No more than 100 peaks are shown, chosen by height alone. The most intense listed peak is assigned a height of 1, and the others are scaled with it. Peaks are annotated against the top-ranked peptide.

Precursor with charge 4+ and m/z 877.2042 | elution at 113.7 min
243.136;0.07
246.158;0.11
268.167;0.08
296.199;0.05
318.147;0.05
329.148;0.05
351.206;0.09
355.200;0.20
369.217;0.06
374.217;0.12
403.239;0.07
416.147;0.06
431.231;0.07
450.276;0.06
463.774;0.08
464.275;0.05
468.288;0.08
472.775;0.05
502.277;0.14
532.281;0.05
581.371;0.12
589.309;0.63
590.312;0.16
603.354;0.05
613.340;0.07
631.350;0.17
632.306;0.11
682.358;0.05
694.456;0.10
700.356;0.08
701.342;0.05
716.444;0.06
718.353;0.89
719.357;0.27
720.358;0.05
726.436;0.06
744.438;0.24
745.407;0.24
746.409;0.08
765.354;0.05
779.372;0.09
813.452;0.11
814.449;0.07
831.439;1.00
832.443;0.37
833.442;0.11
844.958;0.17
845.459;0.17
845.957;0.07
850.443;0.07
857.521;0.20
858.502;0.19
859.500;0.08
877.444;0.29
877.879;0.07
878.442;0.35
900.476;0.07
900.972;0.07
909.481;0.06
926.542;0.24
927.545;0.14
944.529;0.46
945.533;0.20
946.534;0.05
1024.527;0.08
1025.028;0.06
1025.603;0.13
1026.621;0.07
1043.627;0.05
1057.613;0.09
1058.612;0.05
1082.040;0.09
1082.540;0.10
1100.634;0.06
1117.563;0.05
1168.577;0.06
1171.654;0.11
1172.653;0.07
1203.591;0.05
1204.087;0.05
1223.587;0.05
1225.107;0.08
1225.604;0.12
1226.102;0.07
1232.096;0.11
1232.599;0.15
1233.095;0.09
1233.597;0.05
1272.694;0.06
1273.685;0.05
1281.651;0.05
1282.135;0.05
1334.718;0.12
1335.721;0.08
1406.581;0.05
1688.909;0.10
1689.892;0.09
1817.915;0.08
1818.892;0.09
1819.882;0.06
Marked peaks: 243.136 (LE internal), 246.158 (y2+), 268.167 (PGL internal), 318.147 (b3+), 329.148 (VGGD internal), 355.200 (PEK internal), 369.217 (PGLT internal), 374.217 (y3+), 403.239 (a4+), 431.231 (b4+), 468.288 (PGLTV internal), 502.277 (y4+), 532.281 (b5+), 581.371 (PGLTVL internal), 589.309 (y5+), 590.312 (y5+ isotope), 603.354 (a6+), 613.340 (b6-H2O+), 631.350 (b6+), 632.306 (PEKYN internal), 716.444 (a7+), 718.353 (y6+), 719.357 (y6+ isotope), 720.358 (y6+ 2nd isotope), 744.438 (b7+), 831.439 (y7+), 832.443 (y7+ isotope), 833.442 (y7+ 2nd isotope), 844.958 (y14++), 845.459 (y14++ isotope), 845.957 (y14++ 2nd isotope), 857.521 (b8+), 900.476 (y15-H2O++), 900.972 (y15-H2O++ isotope), 909.481 (y15++), 926.542 (b9-H2O+), 927.545 (b9-H2O+ isotope), 944.529 (y8+), 945.533 (y8+ isotope), 946.534 (y8+ 2nd isotope), 1024.527 (y17++), 1025.028 (y17++ isotope), 1025.603 (b10-H2O+), 1043.627 (b10+), 1057.613 (y9+), 1058.612 (y9+ isotope), 1082.040 (y18++), 1082.540 (y18++ isotope), 1100.634 (b11+), 1117.563 (y19++), 1171.654 (y10+), 1172.653 (y10+ isotope), 1203.591 (y21++), 1204.087 (y21++ isotope), 1223.587 (y22-NH3++), 1225.107 (b23++), 1225.604 (b23++ isotope), 1226.102 (b23++ 2nd isotope), 1232.096 (y22++), 1232.599 (y22++ isotope), 1233.095 (y22++ 2nd isotope), 1233.597 (y22++ 3rd isotope), 1272.694 (b13+), 1281.651 (b24++), 1334.718 (y11+), 1335.721 (y11+ isotope), 1688.909 (y14+)
Candidates, best first:
  YPGLTVLLSVGGDADTEEPEKYNLLLESQQAR: 0.99
Theoretical neutral mass: 3504.7624 Da | Error: +7.2 ppm | Share of listed intensity explained: 76% | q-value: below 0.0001 | Neutral mass: 3504.788 Da | Residues whose order the peaks leave open: Y1-G3, S9-V10, G12-D13, T16-E17, P19-K21, A31-R32

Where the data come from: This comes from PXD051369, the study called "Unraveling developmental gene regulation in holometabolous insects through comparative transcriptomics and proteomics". This sample is of Bombyx mori origin. Sample conditions: material: whole animal; time: egg, freshly laid (white); stage: egg. The digesting enzyme was trypsin. Fragmentation: HCD; instrument: Orbitrap Exploris 480.